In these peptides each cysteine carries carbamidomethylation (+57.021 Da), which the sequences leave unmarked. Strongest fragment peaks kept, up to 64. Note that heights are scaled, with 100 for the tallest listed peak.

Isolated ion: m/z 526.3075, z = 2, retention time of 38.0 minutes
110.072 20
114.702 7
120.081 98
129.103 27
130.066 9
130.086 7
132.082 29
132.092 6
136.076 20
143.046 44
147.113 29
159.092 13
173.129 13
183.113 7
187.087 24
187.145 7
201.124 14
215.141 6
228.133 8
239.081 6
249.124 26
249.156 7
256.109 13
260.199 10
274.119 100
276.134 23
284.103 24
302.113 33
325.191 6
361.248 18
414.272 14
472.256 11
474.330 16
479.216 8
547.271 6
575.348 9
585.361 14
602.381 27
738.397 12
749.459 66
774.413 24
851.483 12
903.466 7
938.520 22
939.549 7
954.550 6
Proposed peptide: ISIYDILSK (85%); LSLDSYLLK (10%)
The evidence is split between these peptides.
Molecular formula: C49H82N10O15; Theoretical neutral mass: 1050.5961 Da; Mass error: +4.1 ppm; Intensity explained: 19%; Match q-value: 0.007; Observed mass: 1050.600 Da
Matched peaks for the leading candidate:
mz,ion
129.103,y1-H2O
130.086,y1-NH3
136.076,Imm-Y
147.113,y1
173.129,a2
183.113,b2-H2O
201.124,b2
575.348,y5
738.397,y6
851.483,y7
938.520,y8

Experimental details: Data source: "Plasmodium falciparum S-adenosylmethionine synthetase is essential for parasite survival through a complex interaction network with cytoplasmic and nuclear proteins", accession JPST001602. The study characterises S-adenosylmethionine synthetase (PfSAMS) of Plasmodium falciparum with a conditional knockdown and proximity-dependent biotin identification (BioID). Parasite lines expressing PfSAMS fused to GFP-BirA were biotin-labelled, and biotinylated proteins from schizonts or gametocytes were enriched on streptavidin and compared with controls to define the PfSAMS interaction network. Sample details: organism: Plasmodium falciparum; strain: NF54; extract: streptavidin pull-down of biotinylated proteins; method: nanoLC-MS/MS Orbitrap Exploris 480 DDA positive mode. Digestion: trypsin. How were the ions fragmented? By HCD.